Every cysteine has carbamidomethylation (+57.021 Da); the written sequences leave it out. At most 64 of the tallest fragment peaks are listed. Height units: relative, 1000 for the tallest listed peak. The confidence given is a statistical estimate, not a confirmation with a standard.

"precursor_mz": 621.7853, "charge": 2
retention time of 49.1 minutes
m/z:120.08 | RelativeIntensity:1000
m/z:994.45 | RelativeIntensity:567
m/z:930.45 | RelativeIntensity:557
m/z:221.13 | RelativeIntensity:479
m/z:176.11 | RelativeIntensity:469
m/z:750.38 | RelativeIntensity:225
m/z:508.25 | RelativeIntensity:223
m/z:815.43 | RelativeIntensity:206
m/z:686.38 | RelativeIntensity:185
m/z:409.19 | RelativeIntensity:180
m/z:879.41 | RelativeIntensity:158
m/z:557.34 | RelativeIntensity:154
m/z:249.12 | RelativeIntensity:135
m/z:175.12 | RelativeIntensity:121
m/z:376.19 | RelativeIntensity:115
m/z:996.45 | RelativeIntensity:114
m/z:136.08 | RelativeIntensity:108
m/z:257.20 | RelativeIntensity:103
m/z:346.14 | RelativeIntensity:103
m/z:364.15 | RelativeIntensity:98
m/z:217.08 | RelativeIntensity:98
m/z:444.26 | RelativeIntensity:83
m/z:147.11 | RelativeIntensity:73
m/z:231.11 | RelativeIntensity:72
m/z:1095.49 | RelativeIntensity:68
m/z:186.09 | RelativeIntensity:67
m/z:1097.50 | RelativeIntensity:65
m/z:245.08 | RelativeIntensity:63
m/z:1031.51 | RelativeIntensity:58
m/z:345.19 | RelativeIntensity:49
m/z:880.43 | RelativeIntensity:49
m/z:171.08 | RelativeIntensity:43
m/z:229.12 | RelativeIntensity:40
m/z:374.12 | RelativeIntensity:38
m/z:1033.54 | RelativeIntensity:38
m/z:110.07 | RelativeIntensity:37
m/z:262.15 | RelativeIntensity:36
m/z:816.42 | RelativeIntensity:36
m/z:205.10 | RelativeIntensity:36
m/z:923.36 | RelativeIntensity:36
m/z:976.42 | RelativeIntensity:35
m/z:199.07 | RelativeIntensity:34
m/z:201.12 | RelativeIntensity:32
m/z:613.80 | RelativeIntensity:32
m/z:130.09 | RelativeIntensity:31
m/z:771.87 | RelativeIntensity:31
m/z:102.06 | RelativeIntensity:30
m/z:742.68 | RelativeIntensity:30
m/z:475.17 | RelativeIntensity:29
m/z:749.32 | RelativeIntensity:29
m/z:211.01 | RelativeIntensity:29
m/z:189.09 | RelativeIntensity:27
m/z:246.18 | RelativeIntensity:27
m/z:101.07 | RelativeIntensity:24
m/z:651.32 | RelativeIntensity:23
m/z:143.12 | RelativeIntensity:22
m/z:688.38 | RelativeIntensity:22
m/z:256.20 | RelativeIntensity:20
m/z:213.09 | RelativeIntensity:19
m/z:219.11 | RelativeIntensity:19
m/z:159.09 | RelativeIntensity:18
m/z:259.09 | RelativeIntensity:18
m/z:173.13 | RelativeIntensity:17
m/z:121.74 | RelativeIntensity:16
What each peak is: 175.12 -> y1, 262.15 -> y2, 409.19 -> y3, 508.25 -> y4, 750.38 -> y6, 994.45 -> y8, 1095.49 -> y9, 249.12 -> b2, 364.15 -> b3, 345.19 -> y3-CH4SO, 444.26 -> y4-CH4SO, 557.34 -> y5-CH4SO, 686.38 -> y6-CH4SO, 815.43 -> y7-CH4SO, 930.45 -> y8-CH4SO, 231.11 -> b2-H2O, 346.14 -> b3-H2O, 221.13 -> a2, 189.09 -> int TD-CO, 199.07 -> int TD-H2O, 217.08 -> int TD, 245.08 -> int DE, 259.09 -> int EE, 374.12 -> int DEE, 102.06 -> imm. E, 120.08 -> imm. F
Plausible peptides:
#1 FTDEELVM(+15.99)SR (prob. 99%)
Elemental formula: C52H83N13O20S; Calculated mass: 1241.5598 Da; Mass error: -3.0 ppm; Share of listed intensity explained: 69%; Backbone bonds with an ion: 8 of 9; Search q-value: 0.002; Protein match: AT09290p (Rsbp15, Q9VGC1); Location: 137-146; Organism: Drosophila melanogaster; Measured neutral mass: 1241.556 Da; Residues whose order the peaks leave open: E5-L6

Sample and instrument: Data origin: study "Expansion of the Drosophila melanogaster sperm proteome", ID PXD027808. Sample source (organism): Drosophila melanogaster. Sample conditions: strain: w1118; material: sperm from seminal vesicles; time: 7 days old; medium: cornmeal medium. enzyme=trypsin. The instrument in this experiment was Q Exactive.